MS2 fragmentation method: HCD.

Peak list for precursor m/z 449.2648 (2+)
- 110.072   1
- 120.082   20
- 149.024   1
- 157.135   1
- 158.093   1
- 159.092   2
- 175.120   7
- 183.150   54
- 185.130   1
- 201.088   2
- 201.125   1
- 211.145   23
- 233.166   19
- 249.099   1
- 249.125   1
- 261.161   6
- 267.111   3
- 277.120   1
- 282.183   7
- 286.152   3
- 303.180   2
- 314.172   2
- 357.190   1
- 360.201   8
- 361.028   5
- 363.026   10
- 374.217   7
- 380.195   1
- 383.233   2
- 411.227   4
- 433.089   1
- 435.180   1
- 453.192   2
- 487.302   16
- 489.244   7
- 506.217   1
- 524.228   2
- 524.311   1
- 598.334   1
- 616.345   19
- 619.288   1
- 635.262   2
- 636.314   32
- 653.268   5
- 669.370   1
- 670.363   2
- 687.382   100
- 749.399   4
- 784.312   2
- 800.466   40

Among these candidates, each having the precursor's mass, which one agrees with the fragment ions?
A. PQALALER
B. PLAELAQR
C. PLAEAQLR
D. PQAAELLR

Selected: B, PLAELAQR.

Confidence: confident
Peak annotations: y1+ = 175.120 | y2+ = 303.180 | y3+ = 374.217 | y4+ = 487.302 | y5+ = 616.345 | y6+ = 687.382 | y7+ = 800.466 | b2+ = 211.145 | b3+ = 282.183 | b4+ = 411.227 | b5+ = 524.311 | y1-NH3+ = 158.093 | y2-NH3+ = 286.152 | y3-NH3+ = 357.190 | y5-H2O+ = 598.334 | y6-H2O+ = 669.370 | a2+ = 183.150 | a4+ = 383.233 | int LA-CO = 157.135 | int LA = 185.130 | int AE = 201.088 | int LAE = 314.172